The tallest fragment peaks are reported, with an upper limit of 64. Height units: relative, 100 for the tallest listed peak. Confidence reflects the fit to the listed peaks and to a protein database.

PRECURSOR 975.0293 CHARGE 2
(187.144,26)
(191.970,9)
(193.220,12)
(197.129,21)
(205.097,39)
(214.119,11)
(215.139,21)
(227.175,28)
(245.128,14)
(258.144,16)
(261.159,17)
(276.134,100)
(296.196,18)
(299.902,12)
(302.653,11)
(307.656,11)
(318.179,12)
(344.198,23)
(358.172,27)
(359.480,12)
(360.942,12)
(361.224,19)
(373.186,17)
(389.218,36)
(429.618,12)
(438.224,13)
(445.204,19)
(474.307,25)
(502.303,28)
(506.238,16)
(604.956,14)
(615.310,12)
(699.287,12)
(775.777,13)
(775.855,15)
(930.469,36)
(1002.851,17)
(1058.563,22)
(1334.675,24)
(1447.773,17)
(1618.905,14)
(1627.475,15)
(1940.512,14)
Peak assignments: 445.20 = y5; 615.31 = y7 +GI; 930.47 = y10 +PFA; 1058.56 = y11 +K; 1334.68 = y13 +FE; 205.10 = b2 +GF; 276.13 = b3 +A; 389.22 = b4 +L; 502.30 = b5 +L; 361.22 = a4; 474.31 = a5; 373.19 = PFAG internal
What it could be:
1. GFALLLFEKPFAGIN(-17.03)GSGK [possible, 40%]
2. something unlisted [possible, 60%]
Neutral mass: 1948.044 Da

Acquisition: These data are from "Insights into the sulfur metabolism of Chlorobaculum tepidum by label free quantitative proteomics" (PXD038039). Species: Chlorobaculum tepidum TLS. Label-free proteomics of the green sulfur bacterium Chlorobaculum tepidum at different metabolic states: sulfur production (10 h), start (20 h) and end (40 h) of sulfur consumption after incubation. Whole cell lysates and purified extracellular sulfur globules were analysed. Experimental condition: material: whole cell lysate; time: 20 hours post incubation. Proteolysis: trypsin. Fragmentation method: HCD.